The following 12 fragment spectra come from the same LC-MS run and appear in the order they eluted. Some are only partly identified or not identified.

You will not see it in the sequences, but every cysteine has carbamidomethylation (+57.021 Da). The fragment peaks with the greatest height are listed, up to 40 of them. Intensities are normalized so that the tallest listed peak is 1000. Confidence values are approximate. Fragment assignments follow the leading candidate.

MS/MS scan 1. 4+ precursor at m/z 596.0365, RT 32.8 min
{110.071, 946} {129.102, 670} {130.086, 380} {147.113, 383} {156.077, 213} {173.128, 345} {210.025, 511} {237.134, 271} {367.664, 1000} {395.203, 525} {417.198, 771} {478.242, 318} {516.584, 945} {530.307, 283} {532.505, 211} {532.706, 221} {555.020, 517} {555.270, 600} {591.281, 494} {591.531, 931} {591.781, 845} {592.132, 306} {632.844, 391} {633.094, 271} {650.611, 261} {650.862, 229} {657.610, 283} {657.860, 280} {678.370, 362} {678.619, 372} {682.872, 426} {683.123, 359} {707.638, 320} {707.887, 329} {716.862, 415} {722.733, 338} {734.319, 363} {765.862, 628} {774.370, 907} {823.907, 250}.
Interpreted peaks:
395.203: y3
734.319: y6
367.664: y6++
417.198: y7++
716.862: b12++
478.242: b12+++
774.370: b13++
516.584: b13+++
823.907: b14++
765.862: b13-NH3++
591.281: prec-H2O++++
591.531: prec-NH3++++
237.134: int. VH
110.071: immonium H
591.781: prec-NH3++++ M+1
Hits:
1. RAVPRSRAEMYDDVHSDGRY picked at isotope +1 (confidence 60%)
Observed mass: 2380.117 Da (M+1 peak)

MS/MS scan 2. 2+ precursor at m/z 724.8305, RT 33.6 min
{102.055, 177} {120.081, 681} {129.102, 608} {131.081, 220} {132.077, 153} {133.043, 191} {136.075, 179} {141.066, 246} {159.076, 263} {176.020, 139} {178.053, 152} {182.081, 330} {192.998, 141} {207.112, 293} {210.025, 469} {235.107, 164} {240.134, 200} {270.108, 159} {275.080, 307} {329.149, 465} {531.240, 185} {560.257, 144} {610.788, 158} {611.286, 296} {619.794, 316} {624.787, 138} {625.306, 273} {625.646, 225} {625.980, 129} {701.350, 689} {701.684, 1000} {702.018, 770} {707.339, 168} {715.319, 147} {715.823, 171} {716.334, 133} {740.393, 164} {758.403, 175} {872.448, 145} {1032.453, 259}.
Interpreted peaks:
182.081: y1
329.149: y2
1032.453: y8
159.076: b2
531.240: b5
758.403: b7
872.448: b8
560.257: b10++
141.066: b2-H2O
270.108: b3-H2O
740.393: b7-H2O
624.787: b11-H2O++
131.081: a2
715.319: prec-H2O++
102.055: immonium E
120.081: immonium F
133.043: immonium C(cam)
136.075: immonium Y
715.823: prec-H2O++ M+1
Hits:
1. GTEKDKVNCSFY picked at isotope +1 (confidence 99%)
Chemical formula: C62H94N16O22S | Explained intensity: 40% | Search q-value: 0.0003 | Observed mass: 1447.646 Da (M+1 peak)

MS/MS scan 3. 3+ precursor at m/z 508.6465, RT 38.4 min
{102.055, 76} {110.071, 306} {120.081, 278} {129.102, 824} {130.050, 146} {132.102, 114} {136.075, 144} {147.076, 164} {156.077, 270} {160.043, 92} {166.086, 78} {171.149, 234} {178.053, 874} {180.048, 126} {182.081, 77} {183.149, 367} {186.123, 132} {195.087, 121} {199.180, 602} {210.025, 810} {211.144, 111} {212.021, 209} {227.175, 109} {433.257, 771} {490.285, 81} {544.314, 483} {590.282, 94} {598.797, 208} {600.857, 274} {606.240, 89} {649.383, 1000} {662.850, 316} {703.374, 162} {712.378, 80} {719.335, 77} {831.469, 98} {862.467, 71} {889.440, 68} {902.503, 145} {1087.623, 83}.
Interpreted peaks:
703.374: y6
831.469: y7
902.503: y8
1087.623: y10
544.314: y10++
600.857: y11++
649.383: y12++
433.257: y12+++
227.175: b2
102.055: y1-H2O
199.180: a2
Hits:
1. LIPIGKAKIERQGT (confidence 99%)
Chemical formula: C68H122N20O19 | Explained intensity: 37% | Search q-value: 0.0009 | Protein: Pyruvate dehydrogenase E1 component subunit beta, mitochondrial (PDHB, P11177) | Observed mass: 1522.918 Da | Specificity: one end was not made by the enzyme

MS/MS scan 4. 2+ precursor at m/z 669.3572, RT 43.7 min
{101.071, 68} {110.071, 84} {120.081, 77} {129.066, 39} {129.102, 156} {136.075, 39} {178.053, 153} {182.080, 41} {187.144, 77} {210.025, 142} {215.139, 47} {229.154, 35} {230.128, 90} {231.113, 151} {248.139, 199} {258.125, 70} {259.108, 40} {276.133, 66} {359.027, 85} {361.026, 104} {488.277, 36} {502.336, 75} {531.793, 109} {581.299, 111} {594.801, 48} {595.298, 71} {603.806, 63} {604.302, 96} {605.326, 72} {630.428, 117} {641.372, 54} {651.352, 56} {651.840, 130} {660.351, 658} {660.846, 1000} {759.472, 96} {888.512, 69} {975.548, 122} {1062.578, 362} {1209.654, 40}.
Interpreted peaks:
502.336: y4
630.428: y5
759.472: y6
888.512: y7
975.548: y8
488.277: y8++
1062.578: y9
531.793: y9++
1209.654: y10
605.326: y10++
276.133: b2
603.806: b10++
258.125: b2-H2O
259.108: b2-NH3
594.801: b10-H2O++
595.298: b10-NH3++
101.071: a1
248.139: a2
660.351: prec-H2O++
660.846: prec-NH3++
187.144: int. TL-CO
215.139: int. TL
120.081: immonium F
Hits:
1. QFSSEEKRTLL (confidence 99%)
Chemical formula: C58H96N16O20 | Explained intensity: 70% | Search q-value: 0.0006 | Protein: 2-oxoglutarate dehydrogenase-like, mitochondrial (OGDHL, Q9ULD0) | Observed mass: 1336.700 Da | Specificity: one end was not made by the enzyme

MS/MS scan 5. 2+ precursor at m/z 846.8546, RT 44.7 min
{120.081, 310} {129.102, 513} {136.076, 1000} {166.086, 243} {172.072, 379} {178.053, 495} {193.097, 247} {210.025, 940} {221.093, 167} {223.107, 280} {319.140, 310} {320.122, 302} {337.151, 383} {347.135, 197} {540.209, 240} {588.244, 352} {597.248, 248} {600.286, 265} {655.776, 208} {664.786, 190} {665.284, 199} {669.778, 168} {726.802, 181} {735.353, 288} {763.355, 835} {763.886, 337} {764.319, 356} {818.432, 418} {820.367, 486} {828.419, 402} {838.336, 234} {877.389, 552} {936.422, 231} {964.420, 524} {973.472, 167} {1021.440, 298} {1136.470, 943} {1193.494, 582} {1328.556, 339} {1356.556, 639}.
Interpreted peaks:
166.086: y1
223.107: y2
337.151: y3
600.286: b8
763.355: b9
820.367: b10
877.389: b11
964.420: b12
1021.440: b13
1136.470: b14
1193.494: b15
597.248: b15++
1356.556: b16
764.319: b18++
319.140: y3-H2O
320.122: y3-NH3
540.209: y5-NH3
588.244: b15-H2O++
669.778: b16-H2O++
726.802: b17-H2O++
735.353: a9
936.422: a12
1328.556: a16
838.336: prec-NH3++
172.072: int. NG
193.097: int. GY-CO
221.093: int. GY
120.081: immonium F
136.076: immonium Y
Hits:
1. GGSR[Methyl]GGGGYGGSGDGYNGF (confidence 80%)
Observed mass: 1691.695 Da

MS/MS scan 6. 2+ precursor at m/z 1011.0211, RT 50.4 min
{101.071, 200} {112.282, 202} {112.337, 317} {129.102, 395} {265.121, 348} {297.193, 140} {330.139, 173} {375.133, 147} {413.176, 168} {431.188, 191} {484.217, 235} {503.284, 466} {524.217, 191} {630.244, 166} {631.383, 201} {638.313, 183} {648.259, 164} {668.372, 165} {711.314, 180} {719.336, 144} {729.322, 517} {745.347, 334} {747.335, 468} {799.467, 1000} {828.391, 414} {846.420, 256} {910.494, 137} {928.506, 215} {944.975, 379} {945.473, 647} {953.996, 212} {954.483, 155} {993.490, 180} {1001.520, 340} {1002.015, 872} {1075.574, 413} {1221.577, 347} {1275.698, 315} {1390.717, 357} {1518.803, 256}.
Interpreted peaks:
503.284: y5
631.383: y6
799.467: y8
928.506: y9
1075.574: y10
1275.698: y12
1390.717: y13
1518.803: y14
330.139: b3
431.188: b4
745.347: b7
945.473: b9
1221.577: b11
944.975: b18++
910.494: y9-H2O
413.176: b4-H2O
484.217: b5-H2O
1001.520: prec-H2O++
1002.015: prec-NH3++
297.193: int. PAK
101.071: immonium Q
Hits:
1. NSQTAKDSIFEPAKGGEKL picked at isotope +1 (confidence 99%)
Chemical formula: C87H142N24O31 | Explained intensity: 61% | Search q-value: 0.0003 | Protein: Double-stranded RNA-specific adenosine deaminase (ADAR, P55265) | Observed mass: 2020.028 Da (M+1 peak)

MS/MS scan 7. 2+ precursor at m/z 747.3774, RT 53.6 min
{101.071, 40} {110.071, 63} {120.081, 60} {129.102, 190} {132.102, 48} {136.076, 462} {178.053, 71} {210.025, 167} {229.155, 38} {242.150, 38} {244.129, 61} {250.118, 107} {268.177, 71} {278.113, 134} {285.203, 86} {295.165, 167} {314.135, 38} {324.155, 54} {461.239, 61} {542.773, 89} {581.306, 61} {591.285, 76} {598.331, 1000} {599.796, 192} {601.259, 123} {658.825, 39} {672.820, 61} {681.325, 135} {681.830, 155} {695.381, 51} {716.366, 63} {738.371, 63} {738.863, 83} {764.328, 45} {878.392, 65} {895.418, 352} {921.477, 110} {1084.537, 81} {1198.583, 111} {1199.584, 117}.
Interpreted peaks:
132.102: y1
295.165: y2
895.418: y7
285.203: b2
598.331: b5
695.381: b6
921.477: b8
461.239: b8++
1084.537: b9
542.773: b9++
1198.583: b10
599.796: b10++
681.325: b11++
878.392: y7-NH3
268.177: b2-NH3
581.306: b5-NH3
591.285: b10-NH3++
672.820: b11-NH3++
250.118: int. YN-CO
278.113: int. YN
314.135: int. PTD
324.155: int. PPE
601.259: int. PPEYN
764.328: int. PPEYNY
136.076: immonium Y
681.830: b11++ M+1
1199.584: b10 M+1
Hits:
1. KRPTDPPEYNYL picked at isotope +1 (confidence 99%)
Chemical formula: C68H101N17O21 | Explained intensity: 81% | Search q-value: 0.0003 | Protein: NAD(P) transhydrogenase, mitochondrial (NNT, Q13423) | Observed mass: 1492.740 Da (M+1 peak)

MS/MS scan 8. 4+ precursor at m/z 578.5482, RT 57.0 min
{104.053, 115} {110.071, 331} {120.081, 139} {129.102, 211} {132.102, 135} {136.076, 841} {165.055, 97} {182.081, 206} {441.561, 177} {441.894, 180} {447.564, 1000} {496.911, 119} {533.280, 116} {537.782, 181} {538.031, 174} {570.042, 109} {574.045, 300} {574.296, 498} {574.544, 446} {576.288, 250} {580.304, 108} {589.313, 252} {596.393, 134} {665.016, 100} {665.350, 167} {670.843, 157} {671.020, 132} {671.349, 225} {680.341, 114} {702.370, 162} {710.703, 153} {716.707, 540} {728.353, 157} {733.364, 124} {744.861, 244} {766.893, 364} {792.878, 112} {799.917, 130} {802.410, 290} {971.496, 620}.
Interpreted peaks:
182.081: y1
576.288: y4
670.843: y10++
447.564: y10+++
728.353: y11++
792.878: y12++
733.364: y17+++
971.496: b8
799.917: b13++
665.016: b16+++
710.703: b17+++
574.045: prec-H2O++++
574.296: prec-NH3++++
104.053: immonium M
110.071: immonium H
136.076: immonium Y
574.544: prec-NH3++++ M+1
665.350: b16+++ M+1
671.349: y10++ M+1
Hits:
1. LIRVNMEDLREQTHTRHY (confidence 99%)
Chemical formula: C98H159N33O30S | Explained intensity: 60% | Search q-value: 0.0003 | Observed mass: 2310.164 Da | Specificity: one end was not made by the enzyme

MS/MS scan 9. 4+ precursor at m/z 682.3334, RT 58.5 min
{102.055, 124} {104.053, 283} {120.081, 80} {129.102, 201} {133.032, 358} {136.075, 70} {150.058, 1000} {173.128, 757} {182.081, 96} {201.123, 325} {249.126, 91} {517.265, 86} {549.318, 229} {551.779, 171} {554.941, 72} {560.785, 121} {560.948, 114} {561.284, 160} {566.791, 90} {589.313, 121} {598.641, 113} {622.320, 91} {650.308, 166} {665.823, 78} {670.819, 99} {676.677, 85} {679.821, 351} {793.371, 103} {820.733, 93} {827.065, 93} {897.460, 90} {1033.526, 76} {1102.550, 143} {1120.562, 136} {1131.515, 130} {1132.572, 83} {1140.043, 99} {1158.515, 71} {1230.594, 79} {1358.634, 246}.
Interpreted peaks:
150.058: y1
249.126: y2
622.320: y18+++
201.123: b2
1358.634: b12
679.821: b12++
897.460: b16++
598.641: b16+++
670.819: b12-H2O++
1230.594: b23-H2O++
173.128: a2
102.055: immonium E
104.053: immonium M
Hits:
1. SIEESCRPGDKVPPIKPNAGEESVM (confidence 90%)
Chemical formula: C114H188N32O41S2 | Explained intensity: 52% | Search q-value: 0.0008 | Protein: Succinate dehydrogenase [ubiquinone] flavoprotein subunit, mitochondrial (SDHA, P31040) | Observed mass: 2725.304 Da | Specificity: one end was not made by the enzyme

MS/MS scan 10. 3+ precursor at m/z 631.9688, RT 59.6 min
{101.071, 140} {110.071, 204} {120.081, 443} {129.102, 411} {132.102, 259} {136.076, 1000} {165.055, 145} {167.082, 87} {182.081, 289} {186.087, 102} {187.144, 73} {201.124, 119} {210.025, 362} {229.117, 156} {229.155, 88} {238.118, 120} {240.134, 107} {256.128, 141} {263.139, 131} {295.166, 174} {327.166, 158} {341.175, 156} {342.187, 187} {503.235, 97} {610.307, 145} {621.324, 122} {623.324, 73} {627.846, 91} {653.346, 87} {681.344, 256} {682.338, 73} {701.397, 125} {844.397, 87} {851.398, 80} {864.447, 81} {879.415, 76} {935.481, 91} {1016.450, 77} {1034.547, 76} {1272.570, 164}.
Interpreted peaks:
132.102: y1
295.166: y2
621.324: y6
342.187: b3
610.307: b6
681.344: b7
341.175: b7++
844.397: b8
1016.450: b10
1272.570: b13
653.346: a7
186.087: int. GAG
238.118: int. PSA-H2O
256.128: int. PSA
327.166: int. PSAA
101.071: immonium Q
136.076: immonium Y
Hits:
1. RGQPGNAYDGAGQPSAAYL picked at isotope +1 (confidence 90%)
Chemical formula: C81H121N25O28 | Explained intensity: 49% | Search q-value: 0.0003 | Protein: RNA-binding protein 14 (RBM14, Q96PK6) | Observed mass: 1892.885 Da (M+1 peak)

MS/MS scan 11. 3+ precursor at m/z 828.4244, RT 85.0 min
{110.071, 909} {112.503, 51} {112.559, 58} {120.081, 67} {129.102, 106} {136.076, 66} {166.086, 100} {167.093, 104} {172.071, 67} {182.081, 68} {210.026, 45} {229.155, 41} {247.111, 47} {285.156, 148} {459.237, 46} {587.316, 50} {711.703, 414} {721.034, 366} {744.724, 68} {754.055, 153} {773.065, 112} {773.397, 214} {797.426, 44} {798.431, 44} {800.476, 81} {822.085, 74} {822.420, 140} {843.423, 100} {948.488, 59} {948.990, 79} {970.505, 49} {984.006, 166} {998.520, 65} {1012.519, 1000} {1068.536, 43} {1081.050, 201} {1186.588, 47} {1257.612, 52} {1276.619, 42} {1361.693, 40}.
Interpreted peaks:
166.086: y1
459.237: y4
797.426: y8
970.505: y18++
843.423: b16++
948.488: b18++
984.006: b19++
1012.519: b20++
1081.050: b21++
822.085: prec-H2O+++
822.420: prec-NH3+++
285.156: int. QVG
110.071: immonium H
120.081: immonium F
798.431: y8 M+1
948.990: b18++ M+1
Hits:
1. AATDIARQVGEGCRTVPLAGHVGF picked at isotope +1 (confidence 90%)
Chemical formula: C106H172N34O33S | Explained intensity: 57% | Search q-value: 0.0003 | Protein: Septin-6 (SEPTIN6, Q14141) | Observed mass: 2482.251 Da (M+1 peak)

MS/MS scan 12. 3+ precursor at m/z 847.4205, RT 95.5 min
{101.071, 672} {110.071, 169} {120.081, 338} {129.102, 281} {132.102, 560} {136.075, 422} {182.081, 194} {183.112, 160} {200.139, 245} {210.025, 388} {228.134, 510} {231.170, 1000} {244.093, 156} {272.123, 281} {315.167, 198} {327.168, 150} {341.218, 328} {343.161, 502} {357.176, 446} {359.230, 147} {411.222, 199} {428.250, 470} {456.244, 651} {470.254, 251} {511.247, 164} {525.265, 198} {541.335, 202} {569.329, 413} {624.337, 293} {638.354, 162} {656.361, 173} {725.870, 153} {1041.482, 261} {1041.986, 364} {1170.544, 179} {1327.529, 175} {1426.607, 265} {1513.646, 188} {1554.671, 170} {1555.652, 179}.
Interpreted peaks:
132.102: y1
231.170: y2
359.230: y3
272.123: b3
343.161: b4
456.244: b5
569.329: b6
656.361: b7
1041.482: b21++
341.218: y3-H2O
638.354: b7-H2O
129.102: a2
315.167: a4
428.250: a5
541.335: a6
244.093: int. GDA
357.176: int. GDAI
101.071: immonium Q
110.071: immonium H
1041.986: b21++ M+1
Hits:
1. VGDAILSVNGEDLSSATHDEAVQVL picked at isotope +1 (confidence 85%)
Chemical formula: C107H175N29O42 | Explained intensity: 61% | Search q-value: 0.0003 | Protein: Alpha-1-syntrophin (SNTA1, Q13424) | Observed mass: 2539.240 Da (M+1 peak)

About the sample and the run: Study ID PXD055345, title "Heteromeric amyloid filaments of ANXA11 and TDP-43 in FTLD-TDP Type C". Organism of origin: Homo sapiens. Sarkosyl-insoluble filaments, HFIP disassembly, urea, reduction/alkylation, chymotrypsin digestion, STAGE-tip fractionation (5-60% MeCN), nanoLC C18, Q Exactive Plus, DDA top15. Experimental condition: material: prefrontal cortex, sarkosyl-insoluble filament extract; clinical group: FTLD-TDP type C; extract: sarkosyl-insoluble, chymotrypsin digest; fraction: 2. The protein sample was treated with chymotrypsin for digestion. Fragmentation by HCD; spectra measured on Q Exactive Plus.